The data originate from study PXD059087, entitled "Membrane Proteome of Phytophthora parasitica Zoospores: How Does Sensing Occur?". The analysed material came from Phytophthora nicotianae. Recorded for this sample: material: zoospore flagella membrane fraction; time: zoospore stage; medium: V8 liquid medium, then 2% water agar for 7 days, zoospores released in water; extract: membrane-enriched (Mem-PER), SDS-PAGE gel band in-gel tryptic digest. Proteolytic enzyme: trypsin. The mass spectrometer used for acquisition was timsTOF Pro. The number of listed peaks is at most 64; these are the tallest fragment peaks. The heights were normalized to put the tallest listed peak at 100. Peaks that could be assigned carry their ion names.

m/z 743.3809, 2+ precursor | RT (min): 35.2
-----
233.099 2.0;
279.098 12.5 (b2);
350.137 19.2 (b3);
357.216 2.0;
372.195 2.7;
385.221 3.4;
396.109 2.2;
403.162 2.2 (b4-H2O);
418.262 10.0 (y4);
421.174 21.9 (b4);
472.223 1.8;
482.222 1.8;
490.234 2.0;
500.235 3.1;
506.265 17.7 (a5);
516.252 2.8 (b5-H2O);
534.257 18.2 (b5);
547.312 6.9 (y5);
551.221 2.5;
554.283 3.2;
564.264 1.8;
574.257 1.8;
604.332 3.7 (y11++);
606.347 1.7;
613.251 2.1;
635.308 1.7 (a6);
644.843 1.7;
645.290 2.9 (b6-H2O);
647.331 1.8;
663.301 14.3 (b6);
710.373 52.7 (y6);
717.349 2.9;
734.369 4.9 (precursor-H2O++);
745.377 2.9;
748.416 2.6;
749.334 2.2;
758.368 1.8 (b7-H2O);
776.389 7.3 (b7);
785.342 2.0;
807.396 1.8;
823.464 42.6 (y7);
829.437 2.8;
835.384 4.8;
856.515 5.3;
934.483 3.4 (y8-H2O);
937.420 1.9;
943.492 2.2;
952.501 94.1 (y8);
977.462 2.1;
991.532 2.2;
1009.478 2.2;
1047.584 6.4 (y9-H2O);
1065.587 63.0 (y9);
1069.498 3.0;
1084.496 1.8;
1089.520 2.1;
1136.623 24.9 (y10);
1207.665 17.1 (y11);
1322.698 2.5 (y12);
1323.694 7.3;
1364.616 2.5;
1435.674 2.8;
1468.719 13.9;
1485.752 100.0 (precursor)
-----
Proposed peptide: YDAALEIYESIAK (near certain)
Mods: none
Calculated mass: 1484.7399 Da
Precursor mass error: +5.0 ppm
Intensity explained: 84%
Backbone bonds with an ion: 9 of 12
Order not fixed by the main ion series: S10-K13